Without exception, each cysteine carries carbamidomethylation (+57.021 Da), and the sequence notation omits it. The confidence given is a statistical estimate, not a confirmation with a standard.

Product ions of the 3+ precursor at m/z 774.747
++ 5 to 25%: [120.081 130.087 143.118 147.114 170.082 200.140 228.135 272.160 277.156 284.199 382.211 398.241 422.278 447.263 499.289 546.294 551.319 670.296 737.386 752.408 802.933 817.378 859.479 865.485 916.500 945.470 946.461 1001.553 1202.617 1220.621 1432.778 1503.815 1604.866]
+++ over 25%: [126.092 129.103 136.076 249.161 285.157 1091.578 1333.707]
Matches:
- YIK(+86.00)NLTAVLEPEKADEFKK (near certain)
Modifications: malonylation on K3
Elemental formula: C106H168N24O34
Explained intensity: 72%
Bond coverage: 14 of 18
Observed mass: 2321.219 Da
Interpreted peaks: [(120.081, "imm. F"), (129.103, "y1-H2O"), (130.087, "y1-NH3"), (136.076, "imm. Y"), (147.114, "y1"), (200.140, "internal KA"), (228.135, "internal NL"), (249.161, "a2"), (272.160, "internal TAV"), (277.156, "b2"), (284.199, "internal AVL"), (422.278, "y3"), (546.294, "y9^2"), (551.319, "y4"), (737.386, "y6"), (752.408, "y13^2"), (802.933, "y14^2"), (859.479, "y15^2"), (865.485, "y7"), (916.500, "y16^2"), (1091.578, "y9"), (1202.617, "y10-H2O"), (1220.621, "y10"), (1333.707, "y11"), (1432.778, "y12"), (1503.815, "y13"), (1604.866, "y14")]

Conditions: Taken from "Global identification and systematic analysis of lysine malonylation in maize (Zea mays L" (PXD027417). Species of origin: Zea mays. The sample: strain: Qingnong-11; material: young leaves; time: four-leaf stage; setting: greenhouse, 25 °C; extract: anti-malonyllysine antibody enrichment of tryptic peptides. Digestion: trypsin. Instrument = Q Exactive Plus; fragmentation = HCD.